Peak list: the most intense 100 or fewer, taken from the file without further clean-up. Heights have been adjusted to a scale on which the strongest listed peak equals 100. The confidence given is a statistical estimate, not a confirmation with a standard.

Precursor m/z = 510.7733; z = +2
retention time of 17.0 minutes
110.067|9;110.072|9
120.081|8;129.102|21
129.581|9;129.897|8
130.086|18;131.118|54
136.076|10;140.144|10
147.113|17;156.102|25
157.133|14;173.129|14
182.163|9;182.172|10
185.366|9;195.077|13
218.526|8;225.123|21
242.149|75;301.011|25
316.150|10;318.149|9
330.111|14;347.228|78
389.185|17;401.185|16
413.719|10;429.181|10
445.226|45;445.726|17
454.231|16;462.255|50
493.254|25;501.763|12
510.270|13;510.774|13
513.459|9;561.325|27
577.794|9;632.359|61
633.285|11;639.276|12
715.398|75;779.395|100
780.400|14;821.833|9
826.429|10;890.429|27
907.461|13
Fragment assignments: 129.102 = y1-H2O+, 130.086 = y1-NH3+, 147.113 = y1+, 225.123 = b2-NH3+, 242.149 = b2+, 316.150 = internal-DK[+72.0211], 318.149 = internal-M[+15.9949]AV, 347.228 = y2+, 389.185 = b3+, 445.226 = y3-NH3+, 454.231 = y7++, 462.255 = y3+, 501.763 = precursor-H2O++, 510.774 = precursor++, 561.325 = y4+, 632.359 = y5+, 715.398 = y6-CH4SO+, 779.395 = y6+, 780.400 = y6+ 13C, 890.429 = y7-NH3+, 907.461 = y7+
Potential peptides:
  IQM[+15.9949]AVDK[+72.0211]K (confidence 0.90)
Modified residues: oxidation on M3 and lactylation on K7
Formula: C43H77N11O15S
Theoretical neutral mass: 1019.5321 Da
Precursor mass error: -0.1 ppm
Backbone bonds with an ion: 7 of 7
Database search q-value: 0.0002
Precursor neutral mass: 1019.532 Da
Order not shown by the fragments: none

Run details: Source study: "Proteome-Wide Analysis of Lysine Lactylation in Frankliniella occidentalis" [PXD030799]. Sampled organism(s): Frankliniella sp. BIOUG14947-G11. Conditions of this sample: material: whole insect; extract: anti-lactyllysine immunoaffinity enrichment. Protease: trypsin. Spectra were acquired by HCD fragmentation; the instrument was Q Exactive HF.